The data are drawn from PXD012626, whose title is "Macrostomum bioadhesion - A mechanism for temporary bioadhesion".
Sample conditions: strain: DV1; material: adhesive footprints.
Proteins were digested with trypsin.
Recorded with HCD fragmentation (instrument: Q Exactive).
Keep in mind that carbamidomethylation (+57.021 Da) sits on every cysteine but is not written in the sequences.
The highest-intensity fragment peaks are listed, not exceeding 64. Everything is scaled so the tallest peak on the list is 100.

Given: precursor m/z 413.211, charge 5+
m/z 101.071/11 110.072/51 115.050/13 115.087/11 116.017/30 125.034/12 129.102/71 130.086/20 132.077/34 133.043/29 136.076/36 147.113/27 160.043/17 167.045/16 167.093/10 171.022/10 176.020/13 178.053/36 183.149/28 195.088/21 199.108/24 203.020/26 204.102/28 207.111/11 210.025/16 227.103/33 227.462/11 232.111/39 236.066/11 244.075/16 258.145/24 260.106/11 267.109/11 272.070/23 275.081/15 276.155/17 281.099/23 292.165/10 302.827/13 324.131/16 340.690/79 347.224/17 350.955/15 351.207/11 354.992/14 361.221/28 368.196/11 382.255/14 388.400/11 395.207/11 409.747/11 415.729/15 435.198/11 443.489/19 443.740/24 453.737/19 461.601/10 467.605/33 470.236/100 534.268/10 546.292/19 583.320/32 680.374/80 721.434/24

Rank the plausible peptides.
NCQCVPRKLPEPIGHEK (prob. 99%)

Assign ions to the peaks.
imm Q	101.07
imm H	110.07
y1-18	129.10
y1-17	130.09
imm C(cam)	133.04
y1	147.11
y3^2	207.11
y6^3	227.46
y2-18	258.15
b2	275.08
y2	276.16
y5^2	292.17
y8^3	302.83
int. GHE	324.13
y6^2	340.69
int. PRK	382.26
y3-18	395.21
y8^2	453.74
y12^3	467.61
y4	470.24
int. PIGHE	534.27
y5	583.32
y6	680.37
int. PRKLPE	721.43